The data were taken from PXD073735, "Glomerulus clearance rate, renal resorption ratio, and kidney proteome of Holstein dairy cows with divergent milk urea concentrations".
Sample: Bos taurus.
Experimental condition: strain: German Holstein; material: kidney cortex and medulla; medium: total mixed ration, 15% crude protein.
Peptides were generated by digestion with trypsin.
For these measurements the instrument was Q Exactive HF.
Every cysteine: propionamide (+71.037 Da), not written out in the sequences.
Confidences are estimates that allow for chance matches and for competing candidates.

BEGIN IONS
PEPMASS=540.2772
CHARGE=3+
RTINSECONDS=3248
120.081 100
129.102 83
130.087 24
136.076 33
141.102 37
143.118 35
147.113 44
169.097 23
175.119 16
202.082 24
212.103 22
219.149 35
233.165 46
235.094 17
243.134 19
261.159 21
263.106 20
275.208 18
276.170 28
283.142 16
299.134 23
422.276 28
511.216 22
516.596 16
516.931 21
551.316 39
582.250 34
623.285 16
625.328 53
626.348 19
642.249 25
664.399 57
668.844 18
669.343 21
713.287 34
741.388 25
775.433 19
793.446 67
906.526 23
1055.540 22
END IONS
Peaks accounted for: 147.113 y1 +K, 275.208 y2 +K, 422.276 y3 +F, 551.316 y4 +E, 664.399 y5 +I, 793.446 y6 +E, 906.526 y7 +L, 625.328 y10^2+ +PDM, 668.844 y11^2+ +S, 516.596 y13^3+ +PN, 169.097 b2 +AP, 283.142 b3 +N, 582.250 b6 +SPD, 713.287 b7 +M, 129.102 y1-18, 130.087 y1-17, 775.433 y6-18, 141.102 a2, 202.082 int(NS), 212.103 int(PN), 243.134 int(LE), 276.170 int(FK), 299.134 int(PNS), 511.216 int(PNSPD), 120.081 imm(F), 516.931 y13^3+ M+1, 669.343 y11^2+ M+1
Putative peptide: APNSPDMLEIEFKK, high
Modified residues: none
Monoisotopic mass: 1617.8072 Da
Organism: Bos taurus
Order not fixed by the main ion series: P5-D6